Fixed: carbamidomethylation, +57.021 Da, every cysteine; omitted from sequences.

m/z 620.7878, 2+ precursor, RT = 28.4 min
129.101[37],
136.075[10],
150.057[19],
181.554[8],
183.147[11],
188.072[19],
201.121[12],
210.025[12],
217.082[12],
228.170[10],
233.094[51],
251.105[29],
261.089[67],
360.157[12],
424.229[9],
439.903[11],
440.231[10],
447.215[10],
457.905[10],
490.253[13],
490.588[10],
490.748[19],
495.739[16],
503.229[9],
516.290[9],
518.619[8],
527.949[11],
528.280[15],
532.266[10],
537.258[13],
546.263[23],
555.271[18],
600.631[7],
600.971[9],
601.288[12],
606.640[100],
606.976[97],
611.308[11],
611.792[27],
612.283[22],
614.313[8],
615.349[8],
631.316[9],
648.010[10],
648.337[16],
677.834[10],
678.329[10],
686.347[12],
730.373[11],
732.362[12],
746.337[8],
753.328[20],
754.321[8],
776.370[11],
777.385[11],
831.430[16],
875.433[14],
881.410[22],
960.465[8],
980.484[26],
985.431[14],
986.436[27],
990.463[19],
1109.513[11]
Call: MEVKKCVDTM
Conf.: very strong, 99%
Modified residues: only the fixed ones; Elemental formula: C50H89N13O17S3; Error: -4.1 ppm; Bond coverage: 8 of 9; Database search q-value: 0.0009; Protein: Secretoglobin family 1D member 1 (SCGB1D1, O95968); Position in protein: 60-69; Observed mass: 1239.561 Da
Interpreted peaks:
y1: 150.057
a2: 233.094
y2: 251.105
b2: 261.089
b3: 360.157
y8²⁺: 490.748
b8²⁺: 495.739
int. KCVD: 503.229
int. VKKC: 516.290
b9-H2O²⁺: 537.258
b9²⁺: 546.263
y9²⁺: 555.271
precursor-H2O²⁺: 611.792
precursor-NH3²⁺: 612.283
y6: 753.328
b6: 776.370
b7: 875.433
y7: 881.410
y8: 980.484
b8: 990.463
y9: 1109.513

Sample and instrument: The sample is from Homo sapiens. Tear proteins reduced (DTT) and alkylated (IAA), passed through 10 kDa filter; filtrate peptides desalted on Strata-X SPE; nanoLC on Ultimate3000 with Orbitrap Eclipse, HCD-product-dependent ETD/EThcD; Byonic search. The sample: material: tear fluid; extract: endogenous peptides (10 kDa filtrate). Sample preparation did not include digestion with a protease. The peptide ions were fragmented by HCD; the mass spectrometer was Orbitrap Eclipse.